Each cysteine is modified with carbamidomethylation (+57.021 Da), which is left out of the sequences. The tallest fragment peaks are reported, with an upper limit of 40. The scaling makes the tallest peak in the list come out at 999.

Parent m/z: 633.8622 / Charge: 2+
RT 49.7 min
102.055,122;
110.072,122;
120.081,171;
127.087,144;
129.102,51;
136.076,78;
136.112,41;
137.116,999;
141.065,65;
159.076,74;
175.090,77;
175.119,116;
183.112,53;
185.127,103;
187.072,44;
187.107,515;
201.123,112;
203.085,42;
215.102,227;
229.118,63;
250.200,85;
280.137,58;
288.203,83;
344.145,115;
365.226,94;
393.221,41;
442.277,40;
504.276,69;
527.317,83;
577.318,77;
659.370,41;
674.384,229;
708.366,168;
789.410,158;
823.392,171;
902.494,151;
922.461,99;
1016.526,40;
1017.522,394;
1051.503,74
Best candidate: LK(+8.01)DLDFASLAR(+10.01) - 0.99
Modifications: a heavy SILAC label on K2 and a heavy SILAC label on R11 | Mass error: -0.0 ppm | Matched intensity: 30% | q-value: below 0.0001 | Taxon: Homo sapiens | Observed mass: 1265.710 Da | Residues whose order the peaks leave open: A7-A10
Explained peaks: F immonium (120.08), y1 (185.13), b2 (250.20), int(DLD) (344.15), b3 (365.23), y5 (527.32), y10++ (577.32), y6 (674.38), y7 (789.41), y8 (902.49), y9 (1017.52)

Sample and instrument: organism=Homo sapiens. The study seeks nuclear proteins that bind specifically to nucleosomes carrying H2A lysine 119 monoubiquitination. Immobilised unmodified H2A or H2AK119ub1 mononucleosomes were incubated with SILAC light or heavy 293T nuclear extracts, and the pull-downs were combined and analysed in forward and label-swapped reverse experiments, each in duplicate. Sample conditions: strain: HEK293T; material: nuclear extract pull-down; extract: mononucleosome pull-down, in-gel digest; bait: H2AK119ub1 mononucleosome and unmodified H2A mononucleosome mixed. Digestion was done with trypsin. Setup: Q Exactive, HCD.